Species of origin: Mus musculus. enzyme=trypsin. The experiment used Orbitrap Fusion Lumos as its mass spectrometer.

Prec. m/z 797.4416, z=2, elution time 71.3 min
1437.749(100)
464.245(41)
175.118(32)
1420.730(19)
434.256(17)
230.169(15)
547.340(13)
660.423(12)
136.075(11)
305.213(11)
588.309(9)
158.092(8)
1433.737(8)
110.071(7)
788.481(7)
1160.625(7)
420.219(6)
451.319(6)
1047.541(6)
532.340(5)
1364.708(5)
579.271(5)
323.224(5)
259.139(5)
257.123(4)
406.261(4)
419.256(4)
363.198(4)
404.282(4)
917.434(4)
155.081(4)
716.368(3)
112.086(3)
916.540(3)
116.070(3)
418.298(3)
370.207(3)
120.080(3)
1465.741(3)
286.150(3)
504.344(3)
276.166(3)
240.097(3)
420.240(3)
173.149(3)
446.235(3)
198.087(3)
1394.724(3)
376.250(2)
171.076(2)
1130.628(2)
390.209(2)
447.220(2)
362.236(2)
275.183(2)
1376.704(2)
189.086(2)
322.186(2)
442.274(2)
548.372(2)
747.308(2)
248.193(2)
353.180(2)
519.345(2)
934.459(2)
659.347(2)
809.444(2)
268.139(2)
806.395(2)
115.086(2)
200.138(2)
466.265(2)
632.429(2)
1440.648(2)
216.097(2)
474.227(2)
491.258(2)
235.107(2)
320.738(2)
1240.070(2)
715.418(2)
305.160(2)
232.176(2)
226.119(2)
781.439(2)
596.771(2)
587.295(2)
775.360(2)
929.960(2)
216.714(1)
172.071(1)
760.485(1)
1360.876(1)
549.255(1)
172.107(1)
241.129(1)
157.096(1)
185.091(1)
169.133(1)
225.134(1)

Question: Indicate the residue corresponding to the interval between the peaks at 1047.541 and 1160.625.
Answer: The gap comes to 113.084. The residue that fits is leucine or isoleucine (L/I), residue mass 113.084.

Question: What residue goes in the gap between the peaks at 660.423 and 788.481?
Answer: That is a gap of 128.058, so it matches glutamine (Q) (residue mass 128.059).

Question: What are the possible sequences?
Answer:
  (+304.21)-ELLQQVDTSTR	0.99

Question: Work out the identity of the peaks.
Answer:
ion	m/z
y4	464.245
y1	175.118
b1	434.256
b2	547.340
b3	660.423
cleaved tag	305.213
y1-NH3	158.092
b4	788.481
y10	1160.625
y9	1047.541
y5	579.271
y2-NH3	259.139
a1	406.261
y3	363.198
y8-NH3	917.434
imm R-NH3	112.086
b5	916.540
int(LQQ)	370.207
y2	276.166
y4-H2O	446.235
b7	1130.628
y4-NH3	447.220
a2	519.345
y8	934.459
y7	806.395
a3	632.429
a4	760.485

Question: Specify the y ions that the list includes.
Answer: y1, y2, y3, y4, y5, y7, y8, y9 and y10.

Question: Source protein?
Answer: Keratin, type II cytoskeletal 1 (KRT1, P04264, Homo sapiens), residues 213 to 223.

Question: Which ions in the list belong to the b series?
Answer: b1, b2, b3, b4, b5 and b7.

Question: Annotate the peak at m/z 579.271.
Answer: The signal at m/z 579.271 corresponds to y5, namely the last 5 residues (DTSTR), charge 1+.